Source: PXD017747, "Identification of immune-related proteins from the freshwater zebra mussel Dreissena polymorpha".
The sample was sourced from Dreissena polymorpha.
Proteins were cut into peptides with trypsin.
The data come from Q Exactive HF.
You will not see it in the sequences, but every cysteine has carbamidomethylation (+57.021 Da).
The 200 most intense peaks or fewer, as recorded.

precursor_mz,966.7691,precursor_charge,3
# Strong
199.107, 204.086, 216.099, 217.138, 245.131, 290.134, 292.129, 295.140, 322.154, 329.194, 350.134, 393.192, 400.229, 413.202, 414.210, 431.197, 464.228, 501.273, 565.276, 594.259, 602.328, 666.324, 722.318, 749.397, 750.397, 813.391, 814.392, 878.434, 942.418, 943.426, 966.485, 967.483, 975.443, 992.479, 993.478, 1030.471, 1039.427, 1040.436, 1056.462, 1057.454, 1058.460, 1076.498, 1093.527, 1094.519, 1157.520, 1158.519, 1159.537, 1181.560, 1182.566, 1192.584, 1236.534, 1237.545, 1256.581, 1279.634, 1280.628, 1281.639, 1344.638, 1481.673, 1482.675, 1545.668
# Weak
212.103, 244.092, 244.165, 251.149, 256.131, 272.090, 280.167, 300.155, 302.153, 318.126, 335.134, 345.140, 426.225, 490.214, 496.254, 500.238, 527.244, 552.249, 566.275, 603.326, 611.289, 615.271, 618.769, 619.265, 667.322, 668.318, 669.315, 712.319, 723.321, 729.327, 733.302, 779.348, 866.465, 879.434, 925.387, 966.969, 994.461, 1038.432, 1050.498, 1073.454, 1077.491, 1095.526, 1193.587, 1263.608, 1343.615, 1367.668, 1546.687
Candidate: MLGEYQGYNPTVDSSVTNEFTTAAM[Oxidation]R (0.99)
Formula: C123H188N32O45S2; Calculated monoisotopic mass: 2897.2848 Da; Precursor mass error: +0.2 ppm; Share of listed intensity explained: 58%; Bond coverage: 16 of 25; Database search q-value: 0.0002; Measured neutral mass: 2897.285 Da; Order not shown by the fragments: M1-L2, Y8-V12, D13-S14, T17-E19, M25-R26
Peaks accounted for: y2 +M[Oxidation]R (322.154); y3 +A (393.192); y4 +A (464.228); y5 +T (565.276); y6 +T (666.324); y7 +F (813.391); y10 +TNE (1157.520); y11 +V (1256.581); y12 +S (1343.615); y14 +DS (1545.668); b2 +ML (245.131); b3 +G (302.153); b4 +E (431.197); b5 +Y (594.259); b6 +Q (722.318); b7 +G (779.348); y3-CH4SO (329.194); y4-CH4SO (400.229); y6-CH4SO (602.328); y7-CH4SO (749.397); y8-CH4SO (878.434); y9-CH4SO (992.479); y10-CH4SO (1093.527); y12-CH4SO (1279.634); b8-NH3 (925.387); b9-H2O (1038.432); b9-NH3 (1039.427); b11-H2O (1236.534); a2 (217.138); PT internal (199.107); NP internal (212.103); TN internal (216.099); NE internal (244.092); YQ internal (292.129); LGE internal (300.155); GYN internal (335.134); TNE internal (345.140); GEY internal (350.134); PTVD internal (413.202); PTVDS internal (500.238); y5+i (566.275); y6-CH4SO+i (603.326); y6+i (667.322); b6+i (723.321); y7-CH4SO+i (750.397); y7+i (814.392); y8-CH4SO+i (879.434); y9-CH4SO+i (993.478); b9-NH3+i (1040.436); y10+i (1158.519); b11-H2O+i (1237.545)